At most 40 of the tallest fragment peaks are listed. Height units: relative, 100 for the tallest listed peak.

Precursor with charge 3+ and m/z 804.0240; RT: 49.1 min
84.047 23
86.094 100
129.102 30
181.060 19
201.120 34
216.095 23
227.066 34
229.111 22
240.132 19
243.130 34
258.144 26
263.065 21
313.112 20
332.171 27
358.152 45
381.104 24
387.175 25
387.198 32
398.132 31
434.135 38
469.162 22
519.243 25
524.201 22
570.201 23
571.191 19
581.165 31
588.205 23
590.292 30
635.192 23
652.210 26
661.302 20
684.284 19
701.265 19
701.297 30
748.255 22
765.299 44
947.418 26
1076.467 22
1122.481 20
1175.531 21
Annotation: 519.24 (y4); 661.30 (y6 +AA); 947.42 (y9 +GND); 1076.47 (y10 +E); 1175.53 (y11 +V); 263.07 (b2 +M[+15.9949]D); 434.14 (b4 +GN); 581.17 (b5 +M[+15.9949]); 652.21 (b6 +A); 765.30 (b7 +I); 129.10 (y1-18); 258.14 (y2-18); 635.19 (b6-17); 701.30 (b7-64); 748.26 (b7-17); 86.09 (immonium L/I)
Proposed peptide: M[+15.9949]DGNM[+15.9949]AILEDIVEGNDAANEEK
Conf.: 90%
PTMs: oxidation on M1 and oxidation on M5
Elemental formula: C96H156N26O42S2
Monoisotopic mass: 2409.0312 Da
Mass error: +7.9 ppm
Cleavages seen: 10 of 21
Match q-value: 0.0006
Protein: Neuraminyllactose-binding hemagglutinin (F7218_05985, A0A7K1P149)
Position in protein: 123-144
Measured neutral mass: 2409.050 Da
Residues the ladder does not order: M1-D2, G3-N4, L8-I11, G14-D16, N19-K22

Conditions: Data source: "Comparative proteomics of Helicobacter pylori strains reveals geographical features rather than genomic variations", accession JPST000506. Sample conditions: organism: Helicobacter pylori. enzyme=trypsin.